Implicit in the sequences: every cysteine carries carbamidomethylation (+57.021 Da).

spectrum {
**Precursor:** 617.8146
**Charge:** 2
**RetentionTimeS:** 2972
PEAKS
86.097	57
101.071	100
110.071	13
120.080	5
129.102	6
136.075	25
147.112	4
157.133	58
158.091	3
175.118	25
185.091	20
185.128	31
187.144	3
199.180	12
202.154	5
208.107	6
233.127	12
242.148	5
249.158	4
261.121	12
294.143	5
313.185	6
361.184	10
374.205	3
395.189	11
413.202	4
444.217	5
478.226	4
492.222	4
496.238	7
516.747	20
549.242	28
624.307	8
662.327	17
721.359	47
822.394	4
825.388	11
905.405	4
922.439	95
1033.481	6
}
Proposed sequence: ALQPYLGGMER
Posterior probability: 0.99
Chemical formula: C54H87N15O16S; Theoretical neutral mass: 1233.6176 Da; Share of listed intensity explained: 74%; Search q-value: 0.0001; Protein match: Serine--tRNA ligase (serS, A0A0K2GAW0)
Matched peaks:
* 86.10 = imm L/I
* 101.07 = imm Q
* 136.08 = imm Y
* 157.13 = a2
* 158.09 = y1-NH3
* 175.12 = y1
* 185.13 = b2
* 233.13 = int. PY-CO
* 242.15 = int. LQ
* 261.12 = int. PY
* 313.19 = b3
* 374.21 = int. PYL
* 413.20 = y7²⁺
* 492.22 = y4
* 516.75 = y9-H2O²⁺
* 549.24 = y5
* 662.33 = y6
* 825.39 = y7
* 922.44 = y8
* 1033.48 = y9-NH3

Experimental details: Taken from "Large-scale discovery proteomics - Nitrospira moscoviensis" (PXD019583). Taxonomy: Nitrospira moscoviensis. The sample: run type: fraction series; strain: M-1; genome: NZ_CP011801.1; material: cells; medium: NOB mineral salts medium with nitrite; setting: membrane bioreactor, steady state; extract: soluble protein fraction, high pH reversed-phase fractionated; fraction: high pH fraction 4. The digest was prepared with trypsin. The instrument used was Q Exactive.